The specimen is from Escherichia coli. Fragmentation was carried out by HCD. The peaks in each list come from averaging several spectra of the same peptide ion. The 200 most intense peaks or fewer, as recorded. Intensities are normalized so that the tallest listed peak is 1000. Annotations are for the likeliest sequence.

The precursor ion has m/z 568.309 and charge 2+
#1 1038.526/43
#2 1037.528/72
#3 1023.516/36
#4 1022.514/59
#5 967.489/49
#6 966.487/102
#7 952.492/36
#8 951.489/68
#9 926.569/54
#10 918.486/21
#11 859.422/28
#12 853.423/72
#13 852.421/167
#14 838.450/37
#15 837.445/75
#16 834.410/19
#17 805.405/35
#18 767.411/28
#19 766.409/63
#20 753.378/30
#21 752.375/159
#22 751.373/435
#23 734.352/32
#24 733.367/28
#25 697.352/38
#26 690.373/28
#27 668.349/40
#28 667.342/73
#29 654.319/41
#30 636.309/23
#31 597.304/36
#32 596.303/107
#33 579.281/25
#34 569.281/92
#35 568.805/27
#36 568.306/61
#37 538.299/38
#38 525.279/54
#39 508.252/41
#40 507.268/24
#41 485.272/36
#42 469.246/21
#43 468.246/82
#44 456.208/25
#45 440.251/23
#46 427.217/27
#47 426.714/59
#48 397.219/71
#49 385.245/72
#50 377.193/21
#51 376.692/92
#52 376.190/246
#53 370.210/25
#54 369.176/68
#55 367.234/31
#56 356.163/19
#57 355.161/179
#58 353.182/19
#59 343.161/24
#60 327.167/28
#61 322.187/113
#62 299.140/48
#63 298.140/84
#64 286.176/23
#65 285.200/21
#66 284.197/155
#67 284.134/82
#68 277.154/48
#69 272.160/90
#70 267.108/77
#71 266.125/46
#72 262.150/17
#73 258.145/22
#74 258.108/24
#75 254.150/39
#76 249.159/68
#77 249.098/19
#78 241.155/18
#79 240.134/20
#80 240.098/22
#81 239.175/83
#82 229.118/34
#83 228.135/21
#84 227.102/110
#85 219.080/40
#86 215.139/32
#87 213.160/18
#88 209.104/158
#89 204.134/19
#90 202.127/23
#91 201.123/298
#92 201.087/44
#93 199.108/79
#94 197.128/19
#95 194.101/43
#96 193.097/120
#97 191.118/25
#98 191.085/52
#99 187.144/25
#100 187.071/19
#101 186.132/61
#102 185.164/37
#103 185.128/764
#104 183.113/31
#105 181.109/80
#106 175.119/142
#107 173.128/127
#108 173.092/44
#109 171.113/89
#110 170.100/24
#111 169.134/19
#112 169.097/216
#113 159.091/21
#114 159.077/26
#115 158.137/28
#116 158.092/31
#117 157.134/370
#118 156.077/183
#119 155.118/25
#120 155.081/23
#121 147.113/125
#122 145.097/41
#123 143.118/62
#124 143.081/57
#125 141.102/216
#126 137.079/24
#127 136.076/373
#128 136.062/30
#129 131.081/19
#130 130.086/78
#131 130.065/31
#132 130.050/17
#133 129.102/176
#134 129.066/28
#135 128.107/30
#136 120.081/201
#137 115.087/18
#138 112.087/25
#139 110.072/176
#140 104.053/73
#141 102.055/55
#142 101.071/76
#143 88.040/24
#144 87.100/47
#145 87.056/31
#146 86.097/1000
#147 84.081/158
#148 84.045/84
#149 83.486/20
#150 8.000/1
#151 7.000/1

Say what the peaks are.
156.077  y1 +H
284.134  y2 +Q
397.219  y3 +L
525.279  y4 +Q
654.319  y5 +E
751.373  y6 +P
376.190  y6(2+)
852.421  y7 +T
426.714  y7(2+)
951.489  y8 +V
185.128  b2 +IA
284.197  b3 +V
385.245  b4 +T
266.125  y2-H2O
267.108  y2-NH3
507.268  y4-H2O
508.252  y4-NH3
636.309  y5-H2O
733.367  y6-H2O
734.352  y6-NH3
834.410  y7-H2O
367.234  b4-H2O
157.134  a2
568.306  p(2+)
143.118  internal AV-CO
171.113  internal AV
173.128  internal VT-CO
183.113  internal VT-H2O
199.108  internal TP
201.123  internal VT
227.102  internal PE
240.098  internal EQ-H2O
254.150  internal AVT-H2O
258.108  internal EQ
272.160  internal AVT
355.161  internal PEQ
370.210  internal QLQ
427.217  internal VTPE
456.208  internal TPEQ
468.246  internal PEQL
596.303  internal PEQLQ
84.045  immonium E-H2O
86.097  immonium L/I
101.071  immonium Q
102.055  immonium E
110.072  immonium H
87.100  immonium L/I 13C
158.137  a2 13C
186.132  b2 13C
202.127  internal VT 13C
285.200  b3 13C
356.163  internal PEQ 13C
376.692  y6(2+) 13C
377.193  y6(2+) 13C2
469.246  internal PEQL 13C
568.805  p(2+) 13C
597.304  internal PEQLQ 13C
752.375  y6 13C
753.378  y6 13C2
853.423  y7 13C
952.492  y8 13C

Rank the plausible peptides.
IAVTPEQLQH, probability 0.99

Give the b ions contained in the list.
b2, b3 and b4.

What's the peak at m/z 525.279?
That's y4 at m/z 525.279, in other words the last 4 residues (QLQH), charge 1+.

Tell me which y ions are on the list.
y1, y2, y3, y4, y5, y6, y7 and y8.

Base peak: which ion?
Identity of m/z 86.097: immonium L/I - the immonium ion of leucine or isoleucine.